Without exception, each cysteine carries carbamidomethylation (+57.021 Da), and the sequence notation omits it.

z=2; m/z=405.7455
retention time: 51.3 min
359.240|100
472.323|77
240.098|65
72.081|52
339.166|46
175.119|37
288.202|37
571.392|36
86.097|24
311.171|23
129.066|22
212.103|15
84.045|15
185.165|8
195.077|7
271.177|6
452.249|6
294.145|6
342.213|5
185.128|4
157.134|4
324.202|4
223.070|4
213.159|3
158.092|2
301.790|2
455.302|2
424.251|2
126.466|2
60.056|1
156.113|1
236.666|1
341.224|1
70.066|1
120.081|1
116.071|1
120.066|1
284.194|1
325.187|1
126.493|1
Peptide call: [Gln->pyro-Glu]-QQVLAIR - confident, 99%
Error: +0.6 ppm; Bond coverage: 5 of 6; Protein: RRM domain-containing protein (SMACR_04589, A0A8S9A271); Residues: 305-311; Taxon: Sordaria macrospora; Measured neutral mass: 809.476 Da; Order not shown by the fragments: Q1-Q2
Peak labels:
- Imm-V, 72.08
- a1, 84.05
- Imm-L/I, 86.10
- internal LA-CO, 157.13
- y1-NH3, 158.09
- y1, 175.12
- internal LA, 185.13
- internal VL-CO, 185.17
- a2, 212.10
- internal VL, 213.16
- b2-NH3, 223.07
- y4++, 236.67
- b2, 240.10
- y2-NH3, 271.18
- internal VLA, 284.19
- y2, 288.20
- a3, 311.17
- b3, 339.17
- y3-NH3, 342.21
- y3, 359.24
- b4, 452.25
- y4-NH3, 455.30
- y4, 472.32
- y5, 571.39

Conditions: Species of origin: Sordaria macrospora. Experimental condition: strain: R19027 (wild type); genotype: wild type; genome: PRJNA391581; material: mycelium; time: 7 days; medium: BMM liquid medium; method: trypsin digestion, pH 8. Proteins were digested with trypsin.